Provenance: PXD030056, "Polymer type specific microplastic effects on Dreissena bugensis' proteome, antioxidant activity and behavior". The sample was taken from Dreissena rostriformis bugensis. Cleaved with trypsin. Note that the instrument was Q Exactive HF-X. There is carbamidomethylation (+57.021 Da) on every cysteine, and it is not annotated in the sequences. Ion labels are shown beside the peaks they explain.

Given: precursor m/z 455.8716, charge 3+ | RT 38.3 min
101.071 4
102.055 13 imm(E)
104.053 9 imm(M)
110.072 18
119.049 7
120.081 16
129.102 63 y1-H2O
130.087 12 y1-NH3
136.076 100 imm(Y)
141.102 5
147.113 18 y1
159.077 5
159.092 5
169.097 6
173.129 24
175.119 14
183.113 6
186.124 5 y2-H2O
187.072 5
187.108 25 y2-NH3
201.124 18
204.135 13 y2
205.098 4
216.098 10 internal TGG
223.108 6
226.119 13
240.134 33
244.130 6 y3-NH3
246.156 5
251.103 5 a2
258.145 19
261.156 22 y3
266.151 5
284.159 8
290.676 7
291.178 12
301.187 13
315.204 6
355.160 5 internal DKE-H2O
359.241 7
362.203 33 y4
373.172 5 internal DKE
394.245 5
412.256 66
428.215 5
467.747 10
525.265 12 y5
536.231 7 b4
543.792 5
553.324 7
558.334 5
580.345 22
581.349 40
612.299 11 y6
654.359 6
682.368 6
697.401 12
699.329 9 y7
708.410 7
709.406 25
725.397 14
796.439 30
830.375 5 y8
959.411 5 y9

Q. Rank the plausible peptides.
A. YDKEMSSYTGGK
How sure: 99%

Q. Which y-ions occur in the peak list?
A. y1, y2, y3, y4, y5, y6, y7, y8 and y9.

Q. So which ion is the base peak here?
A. The identity of the m/z 136.076 peak is imm(Y): the immonium ion of tyrosine.

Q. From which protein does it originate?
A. HMG box domain-containing protein (DPMN_122294, A0A9D4JQ96, Dreissena polymorpha), residues 82 to 93; the same sequence is also encoded elsewhere (other genes: 1).